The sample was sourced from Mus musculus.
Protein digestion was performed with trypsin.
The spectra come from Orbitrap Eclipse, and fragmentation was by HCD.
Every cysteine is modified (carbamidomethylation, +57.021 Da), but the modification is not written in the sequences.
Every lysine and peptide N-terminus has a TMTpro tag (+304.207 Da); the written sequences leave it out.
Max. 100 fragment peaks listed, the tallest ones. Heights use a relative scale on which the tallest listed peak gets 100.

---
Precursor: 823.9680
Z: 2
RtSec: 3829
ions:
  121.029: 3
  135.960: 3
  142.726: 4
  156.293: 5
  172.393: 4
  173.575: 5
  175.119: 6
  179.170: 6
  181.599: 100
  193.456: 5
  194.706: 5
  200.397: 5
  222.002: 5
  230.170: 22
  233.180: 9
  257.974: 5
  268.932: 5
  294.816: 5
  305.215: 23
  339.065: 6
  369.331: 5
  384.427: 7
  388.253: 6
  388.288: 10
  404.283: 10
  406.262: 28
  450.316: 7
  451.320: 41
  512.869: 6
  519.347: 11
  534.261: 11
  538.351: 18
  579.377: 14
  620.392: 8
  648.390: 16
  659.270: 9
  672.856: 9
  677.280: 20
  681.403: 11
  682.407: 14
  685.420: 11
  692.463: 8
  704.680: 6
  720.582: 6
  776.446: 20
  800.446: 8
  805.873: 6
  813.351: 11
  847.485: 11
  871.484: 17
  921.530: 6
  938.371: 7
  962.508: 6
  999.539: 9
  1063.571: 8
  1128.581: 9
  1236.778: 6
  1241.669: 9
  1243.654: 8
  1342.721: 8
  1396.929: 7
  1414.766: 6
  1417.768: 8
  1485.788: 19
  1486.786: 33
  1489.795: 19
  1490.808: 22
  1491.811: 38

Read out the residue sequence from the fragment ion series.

The precursor ion at m/z 823.9680 carries charge 2+, so its neutral mass is 1645.921 Da.

y series (read from the C-terminus; start 19.018, water plus a proton):
y1 451.320: +432.302 = K(+304.21)
y2 538.351: +87.031 = S
y3 685.420: +147.069 = F
y4 800.446: +115.026 = perhaps D
y5 871.484: +71.038 = A
y6 999.539: +128.055 = Q
y7 1128.581: +129.042 = E
y8 1241.669: +113.088 = L/I
End of the y ladder to MH+: 405.26 = T with the terminal +304.21

b series read N-terminus first; origin at a proton (1.007):
b1 406.262: +405.255 = T with the terminal +304.21
b2 519.347: +113.085 = L/I
b3 648.390: +129.043 = E
b4 776.446: +128.056 = Q
b5 847.485: +71.039 = A
b6 962.508: +115.023 = perhaps D
From the end of the b ladder to the whole peptide (MH+, less water): 666.41 = a gap of unknown composition

Putting the steps together: TLEQA<115.023>FSK. This is not a full sequence. Each L may be isoleucine.

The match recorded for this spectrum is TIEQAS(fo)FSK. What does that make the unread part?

115.023: S(fo), 115.027 by calculation
The peptide's calculated mass is 1645.917 Da.

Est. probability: 90%
Peak labels:
y1	451.320
b1	406.262
cleaved tag	305.215
b4	776.446
y2	538.351
y5	871.484
b3	648.390
y3	685.420
b2	519.347
b5	847.485
y8	1241.669
y7	1128.581
y6	999.539
y4	800.446
a3	620.392
b6	962.508